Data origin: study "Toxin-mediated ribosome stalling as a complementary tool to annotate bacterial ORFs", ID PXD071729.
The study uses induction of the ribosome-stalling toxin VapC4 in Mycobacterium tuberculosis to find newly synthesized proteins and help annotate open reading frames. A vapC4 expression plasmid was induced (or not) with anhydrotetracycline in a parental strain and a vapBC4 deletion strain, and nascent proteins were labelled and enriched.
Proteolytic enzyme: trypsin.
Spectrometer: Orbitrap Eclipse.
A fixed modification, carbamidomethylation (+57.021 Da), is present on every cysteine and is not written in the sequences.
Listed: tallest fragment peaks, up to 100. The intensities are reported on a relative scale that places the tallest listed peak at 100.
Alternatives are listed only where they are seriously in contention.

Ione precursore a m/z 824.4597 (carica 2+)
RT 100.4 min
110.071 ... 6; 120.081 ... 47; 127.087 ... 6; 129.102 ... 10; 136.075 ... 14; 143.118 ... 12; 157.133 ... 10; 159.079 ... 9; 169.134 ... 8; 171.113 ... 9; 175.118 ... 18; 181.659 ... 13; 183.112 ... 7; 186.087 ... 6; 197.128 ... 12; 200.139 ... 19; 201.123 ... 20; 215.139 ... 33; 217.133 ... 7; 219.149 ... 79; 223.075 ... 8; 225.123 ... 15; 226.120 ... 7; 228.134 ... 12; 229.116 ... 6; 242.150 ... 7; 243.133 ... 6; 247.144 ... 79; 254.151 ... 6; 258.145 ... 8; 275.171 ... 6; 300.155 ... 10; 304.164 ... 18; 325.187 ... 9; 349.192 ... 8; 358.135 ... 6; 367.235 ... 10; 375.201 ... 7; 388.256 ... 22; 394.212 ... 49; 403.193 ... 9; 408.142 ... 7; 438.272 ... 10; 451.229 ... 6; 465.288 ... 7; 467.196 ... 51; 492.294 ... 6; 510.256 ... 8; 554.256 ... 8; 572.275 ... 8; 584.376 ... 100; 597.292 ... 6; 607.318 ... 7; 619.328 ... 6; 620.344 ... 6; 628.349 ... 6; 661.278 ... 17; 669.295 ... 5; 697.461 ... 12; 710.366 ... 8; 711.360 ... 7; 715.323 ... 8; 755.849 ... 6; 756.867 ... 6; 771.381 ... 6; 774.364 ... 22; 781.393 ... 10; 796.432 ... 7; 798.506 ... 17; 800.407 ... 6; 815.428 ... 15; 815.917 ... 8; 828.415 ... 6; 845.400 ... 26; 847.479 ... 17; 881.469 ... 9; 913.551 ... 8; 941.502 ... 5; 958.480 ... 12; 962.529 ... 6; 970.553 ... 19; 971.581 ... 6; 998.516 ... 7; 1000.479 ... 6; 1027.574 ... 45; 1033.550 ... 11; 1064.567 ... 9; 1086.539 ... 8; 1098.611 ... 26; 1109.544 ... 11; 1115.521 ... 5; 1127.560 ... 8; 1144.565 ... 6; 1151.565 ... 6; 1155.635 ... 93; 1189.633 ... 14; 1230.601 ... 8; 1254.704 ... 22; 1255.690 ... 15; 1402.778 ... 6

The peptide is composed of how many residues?
A total of 16 residues.

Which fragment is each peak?
y2 +QK 275.171, y3 +L 388.256, y5 +PV 584.376, y6 +L 697.461, y7 +T 798.506, y9 +GD 970.553, y10 +G 1027.574, y11 +A 1098.611, y12 +G 1155.635, y13 +V 1254.704, b2 +FV 247.144, b3 +F 394.212, y1-18 129.102, y2-17 258.145, a2 219.149, internal-PV-28 169.134, internal-GAG 186.087, internal-PV 197.128, internal-TL 215.139, internal-VGA 228.134, internal-LQ 242.150, internal-FVG 304.164, internal-FVGA 375.201, internal-PVLQ 438.272, imm F 120.081

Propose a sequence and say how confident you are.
{"FVFVGAGGDTLPVLQK": "99%"}